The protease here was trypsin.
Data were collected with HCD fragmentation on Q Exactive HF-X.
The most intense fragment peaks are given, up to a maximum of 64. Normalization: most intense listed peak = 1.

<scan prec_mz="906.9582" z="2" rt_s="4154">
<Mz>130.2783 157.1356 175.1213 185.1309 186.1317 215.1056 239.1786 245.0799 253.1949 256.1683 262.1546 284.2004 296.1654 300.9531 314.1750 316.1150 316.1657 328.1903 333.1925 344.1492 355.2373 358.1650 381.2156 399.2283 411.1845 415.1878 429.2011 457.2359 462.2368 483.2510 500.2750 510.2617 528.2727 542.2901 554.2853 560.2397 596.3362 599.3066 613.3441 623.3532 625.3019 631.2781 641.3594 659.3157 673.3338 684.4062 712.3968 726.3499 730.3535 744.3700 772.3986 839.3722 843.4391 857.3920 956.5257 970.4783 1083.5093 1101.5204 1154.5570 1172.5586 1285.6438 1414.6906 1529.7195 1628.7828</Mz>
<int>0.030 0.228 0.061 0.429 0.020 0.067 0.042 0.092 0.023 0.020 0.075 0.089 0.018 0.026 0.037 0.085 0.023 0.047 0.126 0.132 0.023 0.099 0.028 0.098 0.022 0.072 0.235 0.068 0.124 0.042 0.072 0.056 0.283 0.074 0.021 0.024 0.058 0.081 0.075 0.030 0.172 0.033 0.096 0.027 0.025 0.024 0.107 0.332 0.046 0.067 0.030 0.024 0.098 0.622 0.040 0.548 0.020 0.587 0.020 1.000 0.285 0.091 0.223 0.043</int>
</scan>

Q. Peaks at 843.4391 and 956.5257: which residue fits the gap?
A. Gap: 113.0866 | Match: leucine or isoleucine (L/I) | Residue mass: 113.0841

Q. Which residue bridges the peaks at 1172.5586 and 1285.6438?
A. The two peaks differ by 113.0852; this matches leucine or isoleucine (L/I), residue mass 113.0841.

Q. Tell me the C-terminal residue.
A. R, that is, arginine.

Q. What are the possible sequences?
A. ALVDEIAMLMTYEASR
P(correct): 0.99

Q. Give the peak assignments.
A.
mz,ion
157.1356,a2
175.1213,y1
185.1309,b2
215.1056,internal VD
245.0799,internal DE
262.1546,y2
284.2004,b3
296.1654,internal EIA-H2O
314.1750,internal EIA
316.1657,y3-NH3
328.1903,internal LVD
333.1925,y3
344.1492,internal VDE
358.1650,internal DEI
381.2156,b4-H2O
399.2283,b4
429.2011,internal DEIA
457.2359,internal LVDE
462.2368,y4
500.2750,a5
510.2617,b5-H2O
528.2727,b5
623.3532,b6-H2O
625.3019,y5
641.3594,b6
684.4062,a7
712.3968,b7
726.3499,y6
843.4391,b8
857.3920,y7
956.5257,b9
970.4783,y8
1083.5093,y9-H2O
1101.5204,y9
1154.5570,y10-H2O
1172.5586,y10
1285.6438,y11
1414.6906,y12
1529.7195,y13
1628.7828,y14